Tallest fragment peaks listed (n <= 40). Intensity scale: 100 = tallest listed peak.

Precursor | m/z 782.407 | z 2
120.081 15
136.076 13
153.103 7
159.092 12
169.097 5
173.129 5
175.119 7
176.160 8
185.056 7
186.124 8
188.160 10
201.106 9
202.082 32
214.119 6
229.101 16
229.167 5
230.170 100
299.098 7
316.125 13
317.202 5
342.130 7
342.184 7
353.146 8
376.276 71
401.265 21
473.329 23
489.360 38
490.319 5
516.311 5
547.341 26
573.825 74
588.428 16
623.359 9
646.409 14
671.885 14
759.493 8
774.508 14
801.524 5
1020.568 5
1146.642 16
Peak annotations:
159.092  imm W
185.056  b2-NH3
202.082  b2
230.170  intact tag
299.098  b3-NH3
316.125  b3
376.276  y1
489.360  y2
588.428  y3
774.508  y4
1020.568  y6
Best candidate: SNNVEMDWVLK[TMT6plex] [near certain]
Matched intensity: 47%
Cleavages seen: 7 of 10
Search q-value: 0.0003
From protein: Heterogeneous nuclear ribonucleoprotein H (Hnrnph1, O35737)
Location: 88-98
Species: Mus musculus
Neutral mass: 1562.799 Da
Order not fixed by the main ion series: S1-N2, V4-E5, M6-D7

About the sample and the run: The sample was prepared from Mus musculus. Recorded for this sample: material: liver. enzyme=trypsin. Instrument = Q Exactive HF.